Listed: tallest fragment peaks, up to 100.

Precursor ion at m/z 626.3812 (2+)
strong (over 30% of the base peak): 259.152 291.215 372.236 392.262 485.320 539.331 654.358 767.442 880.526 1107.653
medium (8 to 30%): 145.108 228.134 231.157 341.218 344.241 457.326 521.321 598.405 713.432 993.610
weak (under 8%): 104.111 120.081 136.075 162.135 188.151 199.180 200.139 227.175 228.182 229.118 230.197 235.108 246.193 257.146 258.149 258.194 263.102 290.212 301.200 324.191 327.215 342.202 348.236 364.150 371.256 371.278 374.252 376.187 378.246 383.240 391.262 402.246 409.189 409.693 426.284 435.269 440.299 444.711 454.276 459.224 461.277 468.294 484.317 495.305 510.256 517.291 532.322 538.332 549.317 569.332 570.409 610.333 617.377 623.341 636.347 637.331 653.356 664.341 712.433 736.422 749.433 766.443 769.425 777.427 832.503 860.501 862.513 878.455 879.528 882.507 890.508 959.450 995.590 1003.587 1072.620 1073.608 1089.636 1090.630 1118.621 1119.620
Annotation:
- F immonium, 120.081
- cleaved tag, 145.108
- int(IL-CO), 199.180
- int(IL), 227.175
- int(ID), 229.118
- a1, 231.157
- int(DF-CO), 235.108
- b1, 259.152
- int(DF), 263.102
- y1, 291.215
- int(LID), 342.202
- a2, 344.241
- int(DFT), 364.150
- b2, 372.236
- y2-H2O, 374.252
- int(IDF), 376.187
- y2, 392.262
- a3, 457.326
- b3-NH3, 468.294
- b3, 485.320
- y3-H2O, 521.321
- y3, 539.331
- a4, 570.409
- b4, 598.405
- p-H2O++, 617.377
- y4-H2O, 636.347
- y4-NH3, 637.331
- y4, 654.358
- b5, 713.432
- y5-H2O, 749.433
- y5, 767.442
- a6, 832.503
- b6, 860.501
- y6-H2O, 862.513
- y6, 880.526
- y7, 993.610
Possible peptides:
1) (+144.10)-NILIDFTK(+144.10) - high
Mods: an iTRAQ 4-plex tag on the N-terminus and an iTRAQ 4-plex tag on K8
Elemental formula: C53[13C]6H98N12[15N]2O15
Calculated monoisotopic mass: 1250.7478 Da
Mass error: +0.0 ppm
Cleavages seen: 7 of 7
Order taken from the database: none

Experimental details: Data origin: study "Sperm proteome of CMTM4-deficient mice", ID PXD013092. The sample was obtained from Mus musculus. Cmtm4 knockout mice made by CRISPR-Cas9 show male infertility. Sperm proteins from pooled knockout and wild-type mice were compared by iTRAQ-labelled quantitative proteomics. Conditions of this sample: material: sperm; itraq mix: Cmtm4 knockout and wild type. Digested with trypsin. The mass spectrometer used for acquisition was Q Exactive.